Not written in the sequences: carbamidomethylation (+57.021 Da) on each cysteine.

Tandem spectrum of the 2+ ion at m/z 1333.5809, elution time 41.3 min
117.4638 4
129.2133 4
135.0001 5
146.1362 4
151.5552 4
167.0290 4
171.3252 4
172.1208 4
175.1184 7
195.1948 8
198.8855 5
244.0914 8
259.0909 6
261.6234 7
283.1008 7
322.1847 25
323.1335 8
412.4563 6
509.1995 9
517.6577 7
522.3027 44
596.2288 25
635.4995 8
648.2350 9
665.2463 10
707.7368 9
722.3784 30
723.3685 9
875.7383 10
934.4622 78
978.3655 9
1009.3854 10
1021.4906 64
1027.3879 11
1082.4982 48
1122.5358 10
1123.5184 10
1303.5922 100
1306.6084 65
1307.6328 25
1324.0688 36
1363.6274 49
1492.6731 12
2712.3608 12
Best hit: QPNEGSSSQEEEGPSTSPDAESLFR selected as M+1
Confidence: 90%
Modified residues: none
Intensity explained: 59%
Bond coverage: 10 of 24
Protein: Melanoma-associated antigen 4 (MAGEA4, P43358)
Protein positions: 83-107
Species: Homo sapiens
Order taken from the database: Q1-E11, P14-S15, P18-D19, A20-E21, S22-L23
Identified fragments: 175.12 = y1; 244.09 = NE internal; 259.09 = EE internal; 322.18 = y2; 323.13 = b3-NH3; 509.20 = b5-NH3; 522.30 = y4; 596.23 = b6-NH3; 722.38 = y6; 934.46 = y8; 1021.49 = y9; 1027.39 = b10-NH3; 1122.54 = y10; 1306.61 = y12; 1324.07 = precursor-H2O(2+); 1363.63 = y13; 1492.67 = y14

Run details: The sample comes from Homo sapiens. Enzyme used for proteolysis: trypsin. These are HCD spectra.